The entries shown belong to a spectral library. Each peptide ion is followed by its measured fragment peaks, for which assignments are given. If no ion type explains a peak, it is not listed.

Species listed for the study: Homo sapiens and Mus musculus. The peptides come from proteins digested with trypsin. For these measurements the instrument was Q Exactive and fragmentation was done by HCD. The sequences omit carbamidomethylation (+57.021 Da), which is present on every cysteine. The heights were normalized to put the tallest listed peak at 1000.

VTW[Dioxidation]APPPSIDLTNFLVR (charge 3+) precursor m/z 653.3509
-----
- 977.542; 665 <y8>
- 862.515; 511 <y7>
- 749.429; 1000 <y6>
- 734.918; 160 <y13++>
- 648.386; 245 <y5>
- 607.308; 172 <PPPSID internal>
- 587.281; 274 <b5>
- 534.339; 186 <y4>
- 490.231; 459 <b4>
- 419.193; 174 <b3>
- 401.183; 183 <b3-H2O>
- 229.120; 122 <ID internal>
- 201.123; 191 <b2>
- 175.119; 532 <y1>
- 173.129; 219 <a2>
-----
P(correct): 90%